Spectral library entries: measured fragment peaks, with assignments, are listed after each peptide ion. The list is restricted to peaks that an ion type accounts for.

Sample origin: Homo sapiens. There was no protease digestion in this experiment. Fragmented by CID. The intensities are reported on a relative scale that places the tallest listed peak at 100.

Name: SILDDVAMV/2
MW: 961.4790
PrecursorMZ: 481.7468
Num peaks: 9
173.128 7 a2
249.127 13 y2
320.164 19 y3
643.331 36 b6
696.358 9 b7-H2O
714.368 34 b7
762.372 16 y7
827.399 15 b8-H2O
845.409 100 b8
How sure: 0.99

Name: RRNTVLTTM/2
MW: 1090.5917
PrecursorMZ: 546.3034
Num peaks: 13
251.106 33 y2
313.210 13 b2
370.730 27 b6++
412.249 23 b7-H2O++
412.745 15 b7-NH3++
421.254 30 b7++
462.773 28 b8-H2O++
471.778 50 b8++
511.273 15 b4-NH3
537.794 50 parent-NH3++
610.343 56 b5-NH3
723.427 100 b6-NH3
824.475 42 b7-NH3
How sure: 0.99

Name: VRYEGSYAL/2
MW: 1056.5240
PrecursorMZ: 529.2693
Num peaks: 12
203.139 11 y2
293.113 32 internal-YE
366.203 6 y3
428.203 9 b7++
454.717 37 b8-H2O++
463.722 100 b8++
548.284 11 b4
605.303 5 b5
692.337 16 b6
802.363 7 y7
855.401 60 b7
926.438 91 b8
How sure: 0.99